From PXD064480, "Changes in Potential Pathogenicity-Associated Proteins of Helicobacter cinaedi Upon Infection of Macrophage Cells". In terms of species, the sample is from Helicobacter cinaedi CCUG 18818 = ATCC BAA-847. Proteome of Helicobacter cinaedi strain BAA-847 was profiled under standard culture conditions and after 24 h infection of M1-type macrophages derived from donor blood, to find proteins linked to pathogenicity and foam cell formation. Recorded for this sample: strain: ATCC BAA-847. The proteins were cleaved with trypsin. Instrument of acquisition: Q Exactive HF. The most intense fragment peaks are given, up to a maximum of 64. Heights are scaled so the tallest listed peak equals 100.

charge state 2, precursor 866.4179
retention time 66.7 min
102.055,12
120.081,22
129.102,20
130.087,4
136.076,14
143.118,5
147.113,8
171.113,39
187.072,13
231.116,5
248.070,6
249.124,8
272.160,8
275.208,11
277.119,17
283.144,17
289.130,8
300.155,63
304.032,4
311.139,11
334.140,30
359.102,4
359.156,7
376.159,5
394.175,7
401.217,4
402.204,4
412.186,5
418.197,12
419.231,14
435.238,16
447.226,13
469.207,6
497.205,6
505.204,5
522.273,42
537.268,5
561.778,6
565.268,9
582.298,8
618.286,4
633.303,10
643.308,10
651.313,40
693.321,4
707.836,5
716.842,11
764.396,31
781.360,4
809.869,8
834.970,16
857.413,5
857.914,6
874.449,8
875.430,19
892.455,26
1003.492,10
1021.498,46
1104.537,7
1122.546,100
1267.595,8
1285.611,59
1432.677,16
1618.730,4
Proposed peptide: LGEFYTEQIESC[Carbamidomethyl]KK (99%)
Modified residues: carbamidomethylation on C12; Chemical formula: C76H118N18O26S; Share of listed intensity explained: 91%; Backbone bonds with an ion: 13 of 13; Stretches of unproven order: none
Peak assignments: 102.055: imm E, 120.081: imm F, 129.102: y(1)-H2O, 130.087: y(1)-NH3, 136.076: imm Y, 143.118: a(2), 147.113: y(1), 171.113: b(2), 187.072: internal-GE, 248.070: internal-SC[Carbamidomethyl], 249.124: internal-EF-CO, 272.160: a(3), 275.208: y(2), 277.119: internal-EF, 283.144: internal-FY-CO, 289.130: internal-C[Carbamidomethyl]K, 300.155: b(3), 311.139: internal-FY, 334.140: internal-GEF, 359.156: internal-TEQ, 394.175: internal-FYT-H2O, 412.186: internal-FYT, 419.231: a(4), 435.238: y(3), 447.226: b(4), 497.205: internal-GEFY, 505.204: internal-ESC[Carbamidomethyl]K, 522.273: y(4), 561.778: y(9)++, 633.303: y(5)-H2O, 643.308: y(10)++, 651.313: y(5), 693.321: b(6)-H2O, 707.836: y(11)-H2O++, 716.842: y(11)++, 764.396: y(6), 781.360: y(12)++, 809.869: y(13)++, 857.413: p-H2O++, 857.914: p-H2O++ M+1, 874.449: y(7)-H2O, 875.430: y(7)-NH3, 892.455: y(7), 1003.492: y(8)-H2O, 1021.498: y(8), 1104.537: y(9)-H2O, 1122.546: y(9), 1267.595: y(10)-H2O, 1285.611: y(10), 1432.677: y(11), 1618.730: y(13)